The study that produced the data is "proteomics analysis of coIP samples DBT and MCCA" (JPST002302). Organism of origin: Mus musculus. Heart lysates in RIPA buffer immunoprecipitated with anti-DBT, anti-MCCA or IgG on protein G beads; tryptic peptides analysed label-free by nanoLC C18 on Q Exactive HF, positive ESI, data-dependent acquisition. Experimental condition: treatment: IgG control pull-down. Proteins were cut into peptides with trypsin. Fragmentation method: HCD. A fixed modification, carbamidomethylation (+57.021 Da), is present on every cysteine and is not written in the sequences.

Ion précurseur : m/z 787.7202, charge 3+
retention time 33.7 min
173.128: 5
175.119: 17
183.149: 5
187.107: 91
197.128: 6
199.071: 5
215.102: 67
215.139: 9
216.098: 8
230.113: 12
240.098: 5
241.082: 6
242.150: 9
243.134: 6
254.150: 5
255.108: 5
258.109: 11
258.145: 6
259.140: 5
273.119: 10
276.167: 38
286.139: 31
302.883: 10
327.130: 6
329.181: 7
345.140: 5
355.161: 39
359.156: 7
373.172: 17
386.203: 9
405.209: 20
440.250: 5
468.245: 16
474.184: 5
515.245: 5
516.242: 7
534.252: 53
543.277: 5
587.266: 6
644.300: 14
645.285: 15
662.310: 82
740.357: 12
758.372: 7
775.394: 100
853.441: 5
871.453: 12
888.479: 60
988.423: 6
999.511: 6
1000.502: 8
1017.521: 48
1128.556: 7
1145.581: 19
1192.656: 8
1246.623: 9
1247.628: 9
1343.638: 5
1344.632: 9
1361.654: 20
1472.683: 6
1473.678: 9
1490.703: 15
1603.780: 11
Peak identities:
y1: 175.119
y2: 276.167
y3: 405.209
y4: 534.252
y5: 662.310
y6: 775.394
y7: 888.479
y8: 1017.521
y9: 1145.581
y10: 1246.623
y11: 1361.654
y12: 1490.703
y13: 1603.780
b2: 215.102
b3: 286.139
b4: 373.172
b6: 543.277
b8: 758.372
b9: 871.453
b10: 1000.502
b13: 1344.632
b14: 1473.678
y2-NH3: 259.140
y4-H2O: 516.242
y5-H2O: 644.300
y5-NH3: 645.285
y8-H2O: 999.511
y9-NH3: 1128.556
y11-H2O: 1343.638
y12-H2O: 1472.683
b4-H2O: 355.161
b5-H2O: 468.245
b8-H2O: 740.357
b9-H2O: 853.441
a2: 187.107
a3: 258.145
internal LQ[+0.9840]-CO: 215.139
internal SQ: 216.098
internal TQ: 230.113
internal QE-H2O: 240.098
internal QL: 242.150
internal LQ[+0.9840]: 243.134
internal GSQ-H2O: 255.108
internal QE: 258.109
internal GSQ: 273.119
internal DTQ-H2O: 327.130
internal SQL: 329.181
internal DTQ: 345.140
internal TQE: 359.156
internal LGSQ: 386.203
internal Q[+0.9840]DTQ: 474.184
y10 13C: 1247.628
Best match: DVASLGSQLQ[+0.9840]DTQELLQEETR (prob. 99%)
Calculated mass: 2360.1343 Da | Precursor error: +1.9 ppm | Cleavages seen: 17 of 20 | Protein: Myosin-11 (Myh11, O08638) | Residues: 1309-1329 | Residues the ladder does not order: D1-V2, L5-G6, S7-Q8